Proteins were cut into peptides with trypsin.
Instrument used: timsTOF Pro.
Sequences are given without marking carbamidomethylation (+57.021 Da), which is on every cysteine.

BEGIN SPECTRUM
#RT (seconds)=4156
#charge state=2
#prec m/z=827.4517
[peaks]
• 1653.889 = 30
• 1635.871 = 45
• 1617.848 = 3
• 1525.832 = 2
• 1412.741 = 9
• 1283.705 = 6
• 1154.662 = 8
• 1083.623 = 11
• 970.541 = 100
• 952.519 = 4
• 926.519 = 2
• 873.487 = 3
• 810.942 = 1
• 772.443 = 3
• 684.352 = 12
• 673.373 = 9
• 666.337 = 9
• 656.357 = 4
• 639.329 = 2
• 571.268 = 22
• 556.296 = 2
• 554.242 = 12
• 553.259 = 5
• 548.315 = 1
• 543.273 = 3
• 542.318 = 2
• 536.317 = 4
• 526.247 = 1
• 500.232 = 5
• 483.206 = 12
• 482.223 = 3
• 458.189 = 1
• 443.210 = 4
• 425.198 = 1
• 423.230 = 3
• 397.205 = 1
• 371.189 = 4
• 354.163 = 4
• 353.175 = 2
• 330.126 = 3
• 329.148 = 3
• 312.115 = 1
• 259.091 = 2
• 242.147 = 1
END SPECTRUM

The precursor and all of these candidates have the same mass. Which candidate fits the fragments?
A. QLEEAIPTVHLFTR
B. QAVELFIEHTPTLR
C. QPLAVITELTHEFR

Answer: A
Matches among the b and y ions: 17 for A, 1 for B and 1 for C.

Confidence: 99%
Assignments: {"y3": 423.23, "y4": 536.32, "y5": 673.37, "y6": 772.44, "y7": 873.49, "y8": 970.54, "y9": 1083.62, "y9(2+)": 542.32, "y10": 1154.66, "y11": 1283.71, "y12": 1412.74, "y13": 1525.83, "b2": 242.15, "b3": 371.19, "b4": 500.23, "b5": 571.27, "b6": 684.35, "y5-NH3": 656.36, "y8-H2O": 952.52, "b3-H2O": 353.18, "b3-NH3": 354.16, "b4-H2O": 482.22, "b4-NH3": 483.21, "b5-H2O": 553.26, "b5-NH3": 554.24, "b6-H2O": 666.34, "a5": 543.27, "prec": 1653.89, "int EE": 259.09, "int EEA-H2O": 312.12, "int EEA": 330.13, "int LEEA": 443.21, "int PTVHL": 548.32}